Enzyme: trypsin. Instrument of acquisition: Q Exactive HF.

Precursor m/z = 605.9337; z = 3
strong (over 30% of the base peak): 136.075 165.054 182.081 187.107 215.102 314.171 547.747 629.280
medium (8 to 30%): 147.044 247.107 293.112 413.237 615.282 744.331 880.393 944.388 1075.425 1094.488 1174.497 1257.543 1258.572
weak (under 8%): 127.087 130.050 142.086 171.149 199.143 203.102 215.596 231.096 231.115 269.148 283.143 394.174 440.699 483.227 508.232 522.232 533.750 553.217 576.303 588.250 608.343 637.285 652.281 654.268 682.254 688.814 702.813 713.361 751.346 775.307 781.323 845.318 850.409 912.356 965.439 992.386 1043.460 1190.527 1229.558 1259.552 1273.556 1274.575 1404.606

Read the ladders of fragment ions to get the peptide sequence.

A neutral mass of 1814.779 Da follows from the precursor at m/z 605.9337 with charge 3+.

Stepping through the b ions from the N-terminus, beginning from a proton (1.007):
b2 215.102: +214.095 = a gap that may be D + V (this step gives no order)
b3 314.171: +99.069 = V
b4 413.237: +99.066 = V
b5 576.303: +163.066 = Y
b6 713.361: +137.058 = H
b7 850.409: +137.048 = H
b8 965.439: +115.030 = D
b9 1094.488: +129.049 = E
b10 1257.543: +163.055 = Y
b11 1404.606: +147.063 = F
How far from the last b ion to MH+ minus water? 393.17 = an open gap

Result: [214.095 Da]VVYHHDEYF[393.17 Da], incomplete where a mass is shown.

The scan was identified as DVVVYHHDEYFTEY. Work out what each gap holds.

DV accounts for the 214.095 gap (calc. 214.095).
TEY accounts for the 393.17 gap (calc. 393.154).
The peptide's calculated mass is 1814.779 Da.

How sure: 99%
Peak identities:
  136.075 imm Y
  171.149 int(VV-CO)
  182.081 y1
  187.107 a2
  199.143 int(VV)
  203.102 int(TE-CO)
  215.102 b2
  231.096 int(TE)
  293.112 y2-H2O
  314.171 b3
  413.237 b4
  483.227 b8++
  547.747 b9++
  553.217 int(YHHD)
  576.303 b5
  629.280 b10++
  702.813 b11++
  713.361 b6
  744.331 b12-H2O++
  850.409 b7
  965.439 b8
  1094.488 b9
  1229.558 a10
  1257.543 b10
  1404.606 b11